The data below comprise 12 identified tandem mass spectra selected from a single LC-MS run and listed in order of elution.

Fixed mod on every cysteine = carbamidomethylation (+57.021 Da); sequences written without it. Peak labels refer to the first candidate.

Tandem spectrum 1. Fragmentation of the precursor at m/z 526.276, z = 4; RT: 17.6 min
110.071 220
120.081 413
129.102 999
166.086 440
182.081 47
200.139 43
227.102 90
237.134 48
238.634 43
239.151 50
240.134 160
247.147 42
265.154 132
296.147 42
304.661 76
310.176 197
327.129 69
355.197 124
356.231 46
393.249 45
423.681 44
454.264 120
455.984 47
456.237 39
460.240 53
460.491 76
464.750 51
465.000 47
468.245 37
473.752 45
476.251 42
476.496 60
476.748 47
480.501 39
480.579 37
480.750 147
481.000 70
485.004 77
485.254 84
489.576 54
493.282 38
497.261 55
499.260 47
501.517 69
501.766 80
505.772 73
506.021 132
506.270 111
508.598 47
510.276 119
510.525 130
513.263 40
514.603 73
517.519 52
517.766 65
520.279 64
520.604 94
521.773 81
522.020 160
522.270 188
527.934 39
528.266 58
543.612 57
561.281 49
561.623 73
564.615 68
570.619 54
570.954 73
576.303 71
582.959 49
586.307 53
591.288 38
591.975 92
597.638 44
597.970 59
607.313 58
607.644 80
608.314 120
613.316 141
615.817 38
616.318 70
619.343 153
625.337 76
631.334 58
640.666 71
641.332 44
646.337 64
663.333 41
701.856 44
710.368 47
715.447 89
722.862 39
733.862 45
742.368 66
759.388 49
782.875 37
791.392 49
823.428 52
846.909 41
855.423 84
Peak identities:
* 166.086 = y1 +F
* 265.154 = y2 +V
* 393.249 = y3 +K
* 619.343 = y5 +PE
* 310.176 = y5(2+)
* 582.959 = y15(3+)
* 356.231 = b3 +KQV
* 493.282 = b4 +H
* 247.147 = b4(2+)
* 608.314 = b5 +D
* 304.661 = b5(2+)
* 663.333 = b11(2+)
* 742.368 = b13(2+) +GT
* 855.423 = b15(2+) +PE
* 570.619 = b15(3+)
* 613.316 = b16(3+) +K
* 646.337 = b17(3+) +V
* 631.334 = y11-18(2+)
* 239.151 = b2-18
* 240.134 = b2-17
* 120.081 = b2-18(2+)
* 238.634 = b4-17(2+)
* 591.288 = b5-17
* 296.147 = b5-17(2+)
* 733.862 = b13-17(2+)
* 846.909 = b15-17(2+)
* 510.276 = precursor-64(4+)
* 521.773 = precursor-18(4+)
* 522.020 = precursor-17(4+)
* 355.197 = internal PEK
* 454.264 = internal PEKV
* 110.071 = Imm-H
* 510.525 = precursor-64(4+) iso1
* 522.270 = precursor-17(4+) iso1
* 570.954 = b15(3+) iso1
Peptide matches:
* KQVHDTNM[Oxidation]RAKGTPEKVF [0.90]
Share of listed intensity explained: 44%
Residues whose order the peaks leave open: K1-V3, T6-K11, G12-T13, P14-E15

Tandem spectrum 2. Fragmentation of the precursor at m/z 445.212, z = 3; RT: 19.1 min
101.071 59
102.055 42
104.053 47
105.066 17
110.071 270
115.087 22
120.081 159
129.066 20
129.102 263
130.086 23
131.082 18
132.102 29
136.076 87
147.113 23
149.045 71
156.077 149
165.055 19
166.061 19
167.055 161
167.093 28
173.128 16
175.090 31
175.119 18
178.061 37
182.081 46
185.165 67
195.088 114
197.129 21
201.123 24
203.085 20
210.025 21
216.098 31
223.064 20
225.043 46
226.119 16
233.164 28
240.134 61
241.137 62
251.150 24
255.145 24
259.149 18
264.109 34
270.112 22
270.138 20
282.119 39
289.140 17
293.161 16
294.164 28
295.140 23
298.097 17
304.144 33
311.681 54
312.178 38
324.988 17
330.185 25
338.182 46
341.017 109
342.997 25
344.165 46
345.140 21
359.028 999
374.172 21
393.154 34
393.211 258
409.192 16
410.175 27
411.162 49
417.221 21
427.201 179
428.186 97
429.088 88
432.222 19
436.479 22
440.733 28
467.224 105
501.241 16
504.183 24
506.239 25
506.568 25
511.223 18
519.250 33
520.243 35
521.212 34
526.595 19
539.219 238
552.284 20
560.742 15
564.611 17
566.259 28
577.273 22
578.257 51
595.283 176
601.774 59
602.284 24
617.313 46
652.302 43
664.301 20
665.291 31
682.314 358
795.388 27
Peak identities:
* 182.081 = y1 +Y
* 338.182 = y2 +R
* 467.224 = y3 +E
* 595.283 = y4 +Q
* 682.314 = y5 +S
* 795.388 = y6 +I
* 195.088 = b2 +GH
* 282.119 = b3 +S
* 411.162 = b4 +E
* 539.219 = b5 +Q
* 270.112 = b5(2+)
* 652.302 = b6 +I
* 577.273 = y4-18
* 578.257 = y4-17
* 289.140 = y4-18(2+)
* 664.301 = y5-18
* 665.291 = y5-17
* 264.109 = b3-18
* 393.154 = b4-18
* 521.212 = b5-18
* 167.093 = a2
* 511.223 = a5
* 345.140 = internal SEQ
* 501.241 = internal SQER
* 101.071 = Imm-Q
* 102.055 = Imm-E
* 110.071 = Imm-H
* 136.076 = Imm-Y
Peptide matches:
* GHSEQISQERY [0.90]
Share of listed intensity explained: 33%
Residues whose order the peaks leave open: G1-H2

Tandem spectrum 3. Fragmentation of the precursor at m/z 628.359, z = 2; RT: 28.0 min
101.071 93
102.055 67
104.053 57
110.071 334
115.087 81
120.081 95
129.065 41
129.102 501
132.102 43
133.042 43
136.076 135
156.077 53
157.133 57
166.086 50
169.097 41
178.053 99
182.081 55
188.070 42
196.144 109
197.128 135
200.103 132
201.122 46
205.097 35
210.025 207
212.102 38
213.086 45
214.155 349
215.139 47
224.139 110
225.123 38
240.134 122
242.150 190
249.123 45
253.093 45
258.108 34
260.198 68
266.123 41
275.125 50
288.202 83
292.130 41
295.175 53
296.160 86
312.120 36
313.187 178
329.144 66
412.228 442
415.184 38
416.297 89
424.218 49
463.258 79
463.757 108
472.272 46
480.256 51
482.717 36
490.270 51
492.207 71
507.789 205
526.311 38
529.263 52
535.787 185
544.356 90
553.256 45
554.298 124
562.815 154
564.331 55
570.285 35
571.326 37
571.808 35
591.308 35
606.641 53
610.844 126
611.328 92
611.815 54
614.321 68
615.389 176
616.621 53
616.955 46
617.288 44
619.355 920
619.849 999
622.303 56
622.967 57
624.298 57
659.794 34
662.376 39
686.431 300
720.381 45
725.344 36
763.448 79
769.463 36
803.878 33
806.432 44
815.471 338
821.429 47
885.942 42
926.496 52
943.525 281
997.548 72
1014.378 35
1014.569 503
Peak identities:
* 132.102 = y1 +L
* 288.202 = y2 +R
* 416.297 = y3 +K
* 544.356 = y4 +Q
* 615.389 = y5 +A
* 686.431 = y6 +A
* 815.471 = y7 +E
* 943.525 = y8 +Q
* 472.272 = y8(2+)
* 1014.569 = y9 +A
* 507.789 = y9(2+)
* 564.331 = y10(2+) +L
* 242.150 = b2 +QL
* 313.187 = b3 +A
* 570.285 = b5 +QE
* 562.815 = b10(2+)
* 926.496 = y8-17
* 463.258 = y8-18(2+)
* 463.757 = y8-17(2+)
* 997.548 = y9-17
* 224.139 = b2-18
* 225.123 = b2-17
* 295.175 = b3-18
* 296.160 = b3-17
* 424.218 = b4-17
* 553.256 = b5-17
* 624.298 = b6-17
* 554.298 = b10-17(2+)
* 101.071 = a1
* 214.155 = a2
* 619.355 = precursor-18(2+)
* 619.849 = precursor-17(2+)
* 200.103 = internal AQ
* 258.108 = internal QE
* 329.144 = internal AQE
* 102.055 = Imm-E
Peptide matches:
* QLAQEAAQKRL [0.99]
Share of listed intensity explained: 56%
Residues whose order the peaks leave open: none

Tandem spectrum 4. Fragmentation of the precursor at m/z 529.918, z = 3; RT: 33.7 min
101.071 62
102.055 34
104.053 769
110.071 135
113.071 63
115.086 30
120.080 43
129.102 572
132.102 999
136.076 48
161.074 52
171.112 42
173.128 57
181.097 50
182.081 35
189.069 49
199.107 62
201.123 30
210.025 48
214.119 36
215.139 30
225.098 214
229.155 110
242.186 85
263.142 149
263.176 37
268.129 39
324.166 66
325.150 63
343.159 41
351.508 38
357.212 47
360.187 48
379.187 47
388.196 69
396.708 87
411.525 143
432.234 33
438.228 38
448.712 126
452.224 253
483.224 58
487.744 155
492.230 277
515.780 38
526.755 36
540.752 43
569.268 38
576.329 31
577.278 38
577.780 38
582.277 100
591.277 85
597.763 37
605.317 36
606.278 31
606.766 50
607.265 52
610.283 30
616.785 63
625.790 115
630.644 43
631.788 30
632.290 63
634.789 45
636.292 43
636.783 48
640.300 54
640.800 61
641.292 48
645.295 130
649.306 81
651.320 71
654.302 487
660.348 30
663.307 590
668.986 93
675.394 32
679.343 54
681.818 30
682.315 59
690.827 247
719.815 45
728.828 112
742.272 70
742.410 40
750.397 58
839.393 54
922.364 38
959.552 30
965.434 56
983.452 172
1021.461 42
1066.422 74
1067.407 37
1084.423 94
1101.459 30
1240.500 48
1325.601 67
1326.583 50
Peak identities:
* 132.102 = y1 +L
* 263.142 = y2 +M
* 242.186 = b2 +LK
* 357.212 = b3 +D
* 839.393 = b8
* 448.712 = b9(2+) +G
* 983.452 = b10 +S
* 492.230 = b10(2+)
* 540.752 = b11(2+) +P
* 591.277 = b12(2+) +T
* 634.789 = b13(2+) +S
* 1325.601 = b14 +G
* 663.307 = b14(2+)
* 728.828 = b15(2+) +M
* 607.265 = y13-18(2+)
* 343.159 = b7-17(2+)
* 965.434 = b10-18
* 483.224 = b10-18(2+)
* 582.277 = b12-18(2+)
* 625.790 = b13-18(2+)
* 654.302 = b14-18(2+)
* 719.815 = b15-18(2+)
* 161.074 = internal GM-28
* 171.112 = internal PT-28
* 181.097 = internal PT-18
* 189.069 = internal GM
* 199.107 = internal PT
* 225.098 = internal SH
* 104.053 = Imm-M
* 110.071 = Imm-H
Peptide matches:
* LKDNSGSHGSPTSGML [0.98]
Share of listed intensity explained: 53%
Residues whose order the peaks leave open: L1-K2, N4-H8

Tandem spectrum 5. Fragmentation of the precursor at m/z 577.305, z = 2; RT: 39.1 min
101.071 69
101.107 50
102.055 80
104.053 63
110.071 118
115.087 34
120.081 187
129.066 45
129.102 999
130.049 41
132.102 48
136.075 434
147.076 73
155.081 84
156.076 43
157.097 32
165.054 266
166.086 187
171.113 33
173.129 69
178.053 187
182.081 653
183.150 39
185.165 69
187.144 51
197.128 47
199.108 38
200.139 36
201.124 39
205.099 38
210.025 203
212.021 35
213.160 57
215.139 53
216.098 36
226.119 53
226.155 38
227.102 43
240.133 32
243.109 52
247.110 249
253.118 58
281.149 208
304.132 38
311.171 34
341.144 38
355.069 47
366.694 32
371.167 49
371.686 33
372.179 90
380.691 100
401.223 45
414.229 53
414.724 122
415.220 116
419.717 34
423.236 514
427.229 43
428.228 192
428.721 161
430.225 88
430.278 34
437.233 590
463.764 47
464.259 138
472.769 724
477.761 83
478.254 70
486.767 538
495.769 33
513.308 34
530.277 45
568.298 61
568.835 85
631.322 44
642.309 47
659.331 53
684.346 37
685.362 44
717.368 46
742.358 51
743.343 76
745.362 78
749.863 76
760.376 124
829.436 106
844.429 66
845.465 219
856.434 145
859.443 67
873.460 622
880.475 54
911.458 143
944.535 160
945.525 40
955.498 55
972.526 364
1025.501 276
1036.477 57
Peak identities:
* 182.081 = y1 +Y
* 281.149 = y2 +V
* 911.458 = y7
* 1025.501 = y8 +N
* 659.331 = b5
* 760.376 = b6 +T
* 380.691 = b6(2+)
* 873.460 = b7 +L
* 437.233 = b7(2+)
* 972.526 = b8 +V
* 486.767 = b8(2+)
* 226.119 = b2-17
* 742.358 = b6-18
* 743.343 = b6-17
* 371.686 = b6-18(2+)
* 372.179 = b6-17(2+)
* 856.434 = b7-17
* 428.228 = b7-18(2+)
* 428.721 = b7-17(2+)
* 955.498 = b8-17
* 477.761 = b8-18(2+)
* 478.254 = b8-17(2+)
* 101.107 = a1
* 845.465 = a7
* 944.535 = a8
* 568.298 = precursor-18(2+)
* 185.165 = internal LV-28
* 187.144 = internal TL-28
* 197.128 = internal TL-18
* 213.160 = internal LV
* 215.139 = internal TL
* 102.055 = Imm-E
* 104.053 = Imm-M
* 136.075 = Imm-Y
Peptide matches:
* KNMRETLVY [0.99]
Share of listed intensity explained: 48%
Residues whose order the peaks leave open: M3-E5

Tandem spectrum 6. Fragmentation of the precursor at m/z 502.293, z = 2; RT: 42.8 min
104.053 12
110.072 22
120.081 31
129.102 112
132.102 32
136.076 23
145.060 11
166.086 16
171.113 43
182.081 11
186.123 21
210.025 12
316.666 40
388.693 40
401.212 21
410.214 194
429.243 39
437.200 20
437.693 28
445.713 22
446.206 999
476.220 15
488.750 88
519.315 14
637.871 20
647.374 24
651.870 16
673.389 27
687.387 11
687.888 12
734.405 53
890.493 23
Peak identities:
* 132.102 = y1 +L
* 519.315 = y5
* 647.374 = y7 +GA
* 734.405 = y8 +S
* 890.493 = y10 +GV
* 171.113 = b2 +IG
Peptide matches:
* IGVSGAGKTTL [0.90]
Share of listed intensity explained: 9%
Residues whose order the peaks leave open: G5-A6, G7-T10

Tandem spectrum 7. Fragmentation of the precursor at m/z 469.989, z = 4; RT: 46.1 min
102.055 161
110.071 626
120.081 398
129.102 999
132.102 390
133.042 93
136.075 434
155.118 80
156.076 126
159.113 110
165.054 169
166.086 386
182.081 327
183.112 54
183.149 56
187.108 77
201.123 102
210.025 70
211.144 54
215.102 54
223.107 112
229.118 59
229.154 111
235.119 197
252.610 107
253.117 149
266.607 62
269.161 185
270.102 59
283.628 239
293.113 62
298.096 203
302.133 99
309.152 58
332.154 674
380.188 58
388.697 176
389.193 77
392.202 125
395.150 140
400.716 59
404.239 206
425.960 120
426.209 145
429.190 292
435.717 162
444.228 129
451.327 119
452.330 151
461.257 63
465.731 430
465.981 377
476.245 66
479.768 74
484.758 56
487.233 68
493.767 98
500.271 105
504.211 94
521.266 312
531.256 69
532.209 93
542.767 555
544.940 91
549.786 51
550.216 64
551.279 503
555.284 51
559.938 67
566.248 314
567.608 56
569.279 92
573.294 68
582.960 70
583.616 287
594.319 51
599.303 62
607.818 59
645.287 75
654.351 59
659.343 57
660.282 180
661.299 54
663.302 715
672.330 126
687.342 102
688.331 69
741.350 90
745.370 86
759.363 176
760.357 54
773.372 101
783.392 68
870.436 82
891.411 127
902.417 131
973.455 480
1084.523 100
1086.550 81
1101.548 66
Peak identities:
* 132.102 = y1 +L
* 269.161 = y2 +H
* 429.190 = y3 +C
* 566.248 = y4 +H
* 283.628 = y4(2+)
* 663.302 = y5 +P
* 332.154 = y5(2+)
* 388.697 = y6(2+) +L
* 891.411 = y7 +D
* 559.938 = y14(3+)
* 583.616 = y15(3+) +A
* 400.716 = b7(2+)
* 444.228 = b8(2+) +S
* 493.767 = b9(2+) +V
* 1101.548 = b10 +D
* 551.279 = b10(2+)
* 607.818 = b11(2+) +L
* 183.112 = b2-17
* 555.284 = b5-17
* 654.351 = b6-17
* 783.392 = b7-17
* 392.202 = b7-17(2+)
* 870.436 = b8-17
* 435.717 = b8-17(2+)
* 484.758 = b9-18(2+)
* 1084.523 = b10-17
* 542.767 = b10-17(2+)
* 599.303 = b11-17(2+)
* 465.731 = precursor-17(4+)
* 159.113 = internal SV-28
* 183.149 = internal LP-28
* 187.108 = internal SV
* 201.123 = internal EV-28
* 211.144 = internal LP
* 215.102 = internal VD
* 229.118 = internal EV
* 235.119 = internal PH
* 270.102 = internal HC-28
* 298.096 = internal HC
* 302.133 = internal SVD
* 395.150 = internal PHC
* 532.209 = internal PHCH
* 102.055 = Imm-E
* 110.071 = Imm-H
* 133.042 = Imm-C(cam)
* 465.981 = precursor-17(4+) iso1
Peptide matches:
* KASREVESVDLPHCHL [0.99]
Share of listed intensity explained: 53%
Residues whose order the peaks leave open: S3-E7

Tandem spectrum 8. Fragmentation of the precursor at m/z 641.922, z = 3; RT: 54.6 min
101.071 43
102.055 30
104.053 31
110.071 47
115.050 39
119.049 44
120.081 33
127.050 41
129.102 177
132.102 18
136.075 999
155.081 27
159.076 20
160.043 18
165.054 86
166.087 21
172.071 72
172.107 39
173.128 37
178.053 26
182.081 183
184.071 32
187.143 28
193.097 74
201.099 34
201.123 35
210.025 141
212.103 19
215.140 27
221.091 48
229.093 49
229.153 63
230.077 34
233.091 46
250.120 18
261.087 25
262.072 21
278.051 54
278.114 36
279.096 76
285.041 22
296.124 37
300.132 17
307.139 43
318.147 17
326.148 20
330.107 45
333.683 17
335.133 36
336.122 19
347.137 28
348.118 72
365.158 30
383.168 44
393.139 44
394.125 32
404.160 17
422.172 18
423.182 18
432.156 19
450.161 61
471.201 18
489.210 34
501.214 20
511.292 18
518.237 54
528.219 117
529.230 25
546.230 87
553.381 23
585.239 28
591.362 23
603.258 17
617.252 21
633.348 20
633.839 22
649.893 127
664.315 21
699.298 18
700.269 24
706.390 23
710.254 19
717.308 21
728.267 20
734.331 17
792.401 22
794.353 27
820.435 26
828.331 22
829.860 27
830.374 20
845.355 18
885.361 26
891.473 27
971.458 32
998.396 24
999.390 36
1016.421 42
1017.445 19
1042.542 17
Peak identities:
* 182.081 = y1 +Y
* 296.124 = y2 +N
* 115.050 = b2 +GG
* 172.071 = b3 +G
* 229.093 = b4 +G
* 326.148 = b5 +P
* 383.168 = b6 +G
* 546.230 = b7 +Y
* 603.258 = b8 +G
* 717.308 = b9 +N
* 845.355 = b10 +Q
* 1016.421 = b13 +GGG
* 278.114 = y2-18
* 279.096 = y2-17
* 393.139 = y3-18
* 394.125 = y3-17
* 365.158 = b6-18
* 528.219 = b7-18
* 585.239 = b8-18
* 700.269 = b9-17
* 828.331 = b10-17
* 885.361 = b11-17
* 998.396 = b13-18
* 999.390 = b13-17
* 201.099 = a4
* 518.237 = a7
* 155.081 = internal GP
* 193.097 = internal GY-28
* 212.103 = internal GGP
* 221.091 = internal GY
* 230.077 = internal DN
* 300.132 = internal GNQ
* 318.147 = internal PGY
* 335.133 = internal YGN
* 336.122 = internal GYD
* 450.161 = internal GYDN
* 489.210 = internal PGYGN
* 101.071 = Imm-Q
* 136.075 = Imm-Y
Peptide matches:
* GGGGPGYGNQGGGYGGGYDNY [0.99]
Share of listed intensity explained: 56%
Residues whose order the peaks leave open: Y14-D19

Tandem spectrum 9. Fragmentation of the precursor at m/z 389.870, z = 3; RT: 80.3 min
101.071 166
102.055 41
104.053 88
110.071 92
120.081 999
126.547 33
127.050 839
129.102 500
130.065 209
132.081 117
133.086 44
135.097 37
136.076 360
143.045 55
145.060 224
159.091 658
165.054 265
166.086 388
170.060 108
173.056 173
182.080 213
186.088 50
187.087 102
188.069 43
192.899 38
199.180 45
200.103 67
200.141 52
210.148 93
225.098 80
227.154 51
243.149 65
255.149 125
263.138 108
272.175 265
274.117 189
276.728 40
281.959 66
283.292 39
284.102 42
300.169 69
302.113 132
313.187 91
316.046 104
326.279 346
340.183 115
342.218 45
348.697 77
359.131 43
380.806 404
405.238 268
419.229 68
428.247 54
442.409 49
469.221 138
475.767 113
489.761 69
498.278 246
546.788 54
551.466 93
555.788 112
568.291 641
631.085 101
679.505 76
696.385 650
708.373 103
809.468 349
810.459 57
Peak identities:
* 182.080 = y1 +Y
* 469.221 = y3 +RM
* 568.291 = y4 +V
* 696.385 = y5 +K
* 348.697 = y5(2+)
* 809.468 = y6 +L
* 405.238 = y6(2+)
* 498.278 = y7(2+) +W
* 555.788 = y8(2+) +D
* 173.056 = b2 +GD
* 359.131 = b3 +W
* 428.247 = b7(2+)
* 340.183 = y5-17(2+)
* 489.761 = y7-17(2+)
* 546.788 = y8-18(2+)
* 145.060 = a2
* 104.053 = Imm-M
* 136.076 = Imm-Y
* 159.091 = Imm-W
Peptide matches:
* GDWLKVRMY [0.99]
Share of listed intensity explained: 38%
Residues whose order the peaks leave open: none

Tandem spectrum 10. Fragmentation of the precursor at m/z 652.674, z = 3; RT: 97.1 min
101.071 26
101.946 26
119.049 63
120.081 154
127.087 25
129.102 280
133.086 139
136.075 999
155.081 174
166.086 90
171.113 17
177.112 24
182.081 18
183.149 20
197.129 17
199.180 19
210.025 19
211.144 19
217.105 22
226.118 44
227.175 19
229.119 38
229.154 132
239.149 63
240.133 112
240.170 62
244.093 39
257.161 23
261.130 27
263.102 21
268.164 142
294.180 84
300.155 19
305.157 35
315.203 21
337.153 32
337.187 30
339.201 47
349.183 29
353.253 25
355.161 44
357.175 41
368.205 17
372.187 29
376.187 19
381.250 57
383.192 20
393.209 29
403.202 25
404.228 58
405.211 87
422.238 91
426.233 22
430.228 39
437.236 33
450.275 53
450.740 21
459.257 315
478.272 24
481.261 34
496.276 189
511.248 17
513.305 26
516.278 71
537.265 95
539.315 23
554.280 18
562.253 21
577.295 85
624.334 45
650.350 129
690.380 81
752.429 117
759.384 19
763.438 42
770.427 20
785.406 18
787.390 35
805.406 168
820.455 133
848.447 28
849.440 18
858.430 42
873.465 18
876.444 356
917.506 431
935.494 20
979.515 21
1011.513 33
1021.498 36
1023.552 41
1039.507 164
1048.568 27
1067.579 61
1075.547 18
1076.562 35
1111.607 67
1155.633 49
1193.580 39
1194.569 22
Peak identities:
* 166.086 = y1 +F
* 294.180 = y2 +K
* 422.238 = y3 +Q
* 537.265 = y4 +D
* 650.350 = y5 +L
* 763.438 = y6 +I
* 820.455 = y7 +G
* 917.506 = y8 +P
* 459.257 = y8(2+)
* 315.203 = b3 +KSV
* 430.228 = b4 +D
* 577.295 = b5 +F
* 690.380 = b6 +L
* 805.406 = b7 +D
* 876.444 = b8 +A
* 1039.507 = b9 +Y
* 1193.580 = b11 +PG
* 404.228 = y3-18
* 405.211 = y3-17
* 450.740 = y8-17(2+)
* 787.390 = b7-18
* 858.430 = b8-18
* 1021.498 = b9-18
* 511.248 = b9-18(2+)
* 759.384 = b14-17(2+)
* 848.447 = a8
* 1011.513 = a9
* 127.087 = internal PG-28
* 155.081 = internal PG
* 171.113 = internal GI
* 199.180 = internal IL-28
* 227.175 = internal IL
* 229.119 = internal LD
* 244.093 = internal DQ
* 257.161 = internal QK
* 263.102 = internal DF
* 268.164 = internal PGI
* 300.155 = internal LDA
* 357.175 = internal LDQ
* 372.187 = internal DQK
* 376.187 = internal DFL
* 381.250 = internal PGIL
* 496.276 = internal PGILD
* 624.334 = internal PGILDQ
* 101.071 = Imm-Q
* 120.081 = Imm-F
* 136.075 = Imm-Y
Peptide matches:
* KSVDFLDAYPGILDQKF [0.99]
Share of listed intensity explained: 68%
Residues whose order the peaks leave open: K1-V3

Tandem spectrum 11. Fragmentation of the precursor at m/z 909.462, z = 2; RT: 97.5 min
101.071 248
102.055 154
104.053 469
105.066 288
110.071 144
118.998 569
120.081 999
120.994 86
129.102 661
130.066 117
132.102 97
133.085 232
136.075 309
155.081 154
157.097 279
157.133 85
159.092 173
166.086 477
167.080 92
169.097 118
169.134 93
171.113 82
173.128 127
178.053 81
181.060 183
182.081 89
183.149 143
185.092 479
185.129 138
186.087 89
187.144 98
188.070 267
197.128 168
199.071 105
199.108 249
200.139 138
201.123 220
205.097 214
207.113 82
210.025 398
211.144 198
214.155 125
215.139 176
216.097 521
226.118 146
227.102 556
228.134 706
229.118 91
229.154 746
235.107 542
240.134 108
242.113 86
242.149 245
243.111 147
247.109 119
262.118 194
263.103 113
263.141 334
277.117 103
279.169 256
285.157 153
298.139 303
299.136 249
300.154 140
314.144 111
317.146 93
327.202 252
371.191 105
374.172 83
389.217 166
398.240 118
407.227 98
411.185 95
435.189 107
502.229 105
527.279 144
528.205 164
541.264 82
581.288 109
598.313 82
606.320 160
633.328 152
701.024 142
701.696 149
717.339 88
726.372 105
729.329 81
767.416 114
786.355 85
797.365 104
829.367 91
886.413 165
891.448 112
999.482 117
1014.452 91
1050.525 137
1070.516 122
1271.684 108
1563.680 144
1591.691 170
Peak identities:
* 166.086 = y1 +F
* 279.169 = y2 +L
* 407.227 = y3 +Q
* 228.134 = b2 +LN
* 327.202 = b3 +V
* 398.240 = b4 +A
* 527.279 = b5 +E
* 598.313 = b6 +A
* 726.372 = b7 +Q
* 886.413 = b8 +C
* 999.482 = b9 +I
* 1070.516 = b10 +A
* 389.217 = y3-18
* 581.288 = b6-17
* 200.139 = a2
* 101.071 = Imm-Q
* 102.055 = Imm-E
* 120.081 = Imm-F
Peptide matches:
* LNVAEAQCIANQVQLF [0.99]
Share of listed intensity explained: 22%
Residues whose order the peaks leave open: L1-N2, N11-V13

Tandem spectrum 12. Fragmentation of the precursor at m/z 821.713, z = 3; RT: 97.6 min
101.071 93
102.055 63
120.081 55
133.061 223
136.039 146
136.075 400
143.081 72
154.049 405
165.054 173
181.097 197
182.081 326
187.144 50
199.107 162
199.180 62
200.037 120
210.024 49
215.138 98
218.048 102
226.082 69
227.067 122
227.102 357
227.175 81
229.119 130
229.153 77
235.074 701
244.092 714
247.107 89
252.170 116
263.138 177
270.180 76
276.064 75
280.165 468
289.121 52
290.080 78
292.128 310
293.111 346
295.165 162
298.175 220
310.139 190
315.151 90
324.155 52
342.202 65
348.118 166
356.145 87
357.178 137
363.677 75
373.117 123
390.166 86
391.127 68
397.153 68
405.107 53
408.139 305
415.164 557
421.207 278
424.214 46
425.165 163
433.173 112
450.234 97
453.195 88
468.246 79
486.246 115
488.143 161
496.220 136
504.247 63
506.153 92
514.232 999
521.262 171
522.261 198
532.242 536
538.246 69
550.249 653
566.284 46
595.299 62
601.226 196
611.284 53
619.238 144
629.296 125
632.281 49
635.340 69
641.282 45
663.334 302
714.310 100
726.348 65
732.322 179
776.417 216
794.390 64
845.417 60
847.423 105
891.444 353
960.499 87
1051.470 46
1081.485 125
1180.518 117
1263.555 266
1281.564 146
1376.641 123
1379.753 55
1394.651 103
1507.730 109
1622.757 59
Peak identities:
* 182.081 = y1 +Y
* 310.139 = y2 +Q
* 425.165 = y3 +D
* 538.246 = y4 +I
* 235.074 = b2 +SM[Oxidation]
* 433.173 = b4 +PT
* 532.242 = b5 +V
* 629.296 = b6 +P
* 726.348 = b7 +P
* 1081.485 = b10 +PEE
* 292.128 = y2-18
* 293.111 = y2-17
* 408.139 = y3-17
* 415.164 = b4-18
* 468.246 = b5-64
* 514.232 = b5-18
* 611.284 = b6-18
* 504.247 = a5
* 280.165 = internal PTV-18
* 298.175 = internal PTV
* 324.155 = internal PPE
* 342.202 = internal LLD
* 356.145 = internal PEE
* 357.178 = internal IDQ
* 373.117 = internal CET-18
* 391.127 = internal CET
* 405.107 = internal DCE
* 421.207 = internal PPPE
* 453.195 = internal PPEE
* 506.153 = internal DCET
* 550.249 = internal PPPEE
* 566.284 = internal PPEEL
* 663.334 = internal PPPEEL
* 101.071 = Imm-Q
* 102.055 = Imm-E
* 136.075 = Imm-Y
Peptide matches:
* SM[Oxidation]PTVPPPEELLDCETLIDQY [0.99]
Share of listed intensity explained: 50%
Residues whose order the peaks leave open: S1-M2, P3-T4, P8-E10, L11-L17

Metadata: The sample was prepared from Homo sapiens. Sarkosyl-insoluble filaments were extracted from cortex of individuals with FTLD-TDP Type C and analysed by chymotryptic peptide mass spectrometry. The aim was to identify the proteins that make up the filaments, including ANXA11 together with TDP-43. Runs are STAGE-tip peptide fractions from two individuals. The sample: material: prefrontal cortex, sarkosyl-insoluble filament extract; clinical group: FTLD-TDP type C; extract: sarkosyl-insoluble, chymotrypsin digest; fraction: 2. The protease used was chymotrypsin. Measured on Q Exactive Plus (HCD).